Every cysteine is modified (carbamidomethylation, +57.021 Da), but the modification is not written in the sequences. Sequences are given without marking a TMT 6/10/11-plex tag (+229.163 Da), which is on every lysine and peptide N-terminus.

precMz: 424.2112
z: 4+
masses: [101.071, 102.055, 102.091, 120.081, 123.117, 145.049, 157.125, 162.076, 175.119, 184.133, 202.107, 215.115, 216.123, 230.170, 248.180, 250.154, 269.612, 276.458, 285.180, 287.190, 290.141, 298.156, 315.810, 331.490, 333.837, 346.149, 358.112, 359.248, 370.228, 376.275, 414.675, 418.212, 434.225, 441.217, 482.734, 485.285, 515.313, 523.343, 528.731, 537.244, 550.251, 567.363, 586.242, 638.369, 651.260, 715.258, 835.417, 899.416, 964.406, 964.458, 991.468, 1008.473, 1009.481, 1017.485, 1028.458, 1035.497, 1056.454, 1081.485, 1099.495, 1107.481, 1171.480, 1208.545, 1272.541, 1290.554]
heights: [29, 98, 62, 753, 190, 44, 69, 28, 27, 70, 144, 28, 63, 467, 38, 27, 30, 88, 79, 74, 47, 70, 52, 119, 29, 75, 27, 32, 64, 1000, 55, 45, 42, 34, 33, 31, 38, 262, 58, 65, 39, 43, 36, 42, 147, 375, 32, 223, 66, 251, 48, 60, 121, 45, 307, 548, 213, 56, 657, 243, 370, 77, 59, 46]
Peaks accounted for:
m/z 376.275: y1
m/z 523.343: y2
m/z 638.369: y3
m/z 287.190: b1
m/z 434.225: b2
m/z 715.258: b4
m/z 1056.454: b7
m/z 1171.480: b8
m/z 359.248: y1-NH3
m/z 370.228: b2-CH4SO
m/z 651.260: b4-CH4SO
m/z 1107.481: b8-CH4SO
m/z 1028.458: a7
m/z 101.071: immonium Q
m/z 102.055: immonium E
m/z 120.081: immonium F
m/z 230.170: tag ion
Call: GM[Oxidation]QDLVEDFK with a calcium ion in place of two protons (+37.947 Da); the site is not settled, probability 0.90
Protein's organism: Homo sapiens

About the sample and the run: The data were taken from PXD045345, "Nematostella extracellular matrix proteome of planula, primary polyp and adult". Sample source (organism): Nematostella vectensis. The sample: material: decellularized mesoglea (extracellular matrix). The digest was prepared with trypsin. Data were collected on Q Exactive.